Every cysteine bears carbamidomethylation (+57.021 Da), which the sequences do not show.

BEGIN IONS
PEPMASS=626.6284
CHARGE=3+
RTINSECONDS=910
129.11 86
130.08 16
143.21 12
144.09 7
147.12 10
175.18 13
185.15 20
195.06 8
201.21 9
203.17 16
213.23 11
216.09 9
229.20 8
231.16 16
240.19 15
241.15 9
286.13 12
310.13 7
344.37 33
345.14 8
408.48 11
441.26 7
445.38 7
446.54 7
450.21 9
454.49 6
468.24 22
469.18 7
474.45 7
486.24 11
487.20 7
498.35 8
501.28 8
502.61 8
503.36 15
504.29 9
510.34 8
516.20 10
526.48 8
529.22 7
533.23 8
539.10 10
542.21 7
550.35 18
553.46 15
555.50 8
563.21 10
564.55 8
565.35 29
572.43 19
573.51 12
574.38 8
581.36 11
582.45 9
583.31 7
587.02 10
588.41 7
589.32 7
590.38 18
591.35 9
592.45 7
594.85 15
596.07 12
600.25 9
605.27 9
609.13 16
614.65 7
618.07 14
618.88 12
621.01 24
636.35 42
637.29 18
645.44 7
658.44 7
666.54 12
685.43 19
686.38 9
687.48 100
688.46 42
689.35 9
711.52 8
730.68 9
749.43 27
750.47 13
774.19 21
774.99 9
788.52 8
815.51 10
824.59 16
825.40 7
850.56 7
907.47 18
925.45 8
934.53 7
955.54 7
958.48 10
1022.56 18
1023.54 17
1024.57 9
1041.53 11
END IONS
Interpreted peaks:
175.18,y1
503.36,y4
590.38,y5
687.48,y6
344.37,y6²⁺
815.51,y7
408.48,y7²⁺
666.54,y11²⁺
730.68,y12²⁺
774.19,y13²⁺
824.59,y14²⁺
231.16,b2
934.53,b8
572.43,y5-H2O
658.44,b6-H2O
203.17,a2
621.01,prec-H2O³⁺
591.35,y5 iso1
Proposed peptide: DDTSKEEEEKPSLSQR, confident
Chemical formula: C75H124N22O34; Precursor error: -0.9 ppm; Backbone bonds with an ion: 10 of 15; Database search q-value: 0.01; From protein: Uncharacterized protein (A0A913X7A5); Species: Exaiptasia diaphana; Precursor neutral mass: 1876.863 Da

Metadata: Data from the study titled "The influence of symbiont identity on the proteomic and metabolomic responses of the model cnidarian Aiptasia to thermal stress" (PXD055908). The biological source of the sample is Exaiptasia diaphana. Conditions of this sample: material: host tissue fraction (symbionts removed). Enzyme: trypsin. Fragmentation by HCD; spectra measured on Orbitrap Fusion Lumos. Expect fragment mass errors of up to 0.5 m/z.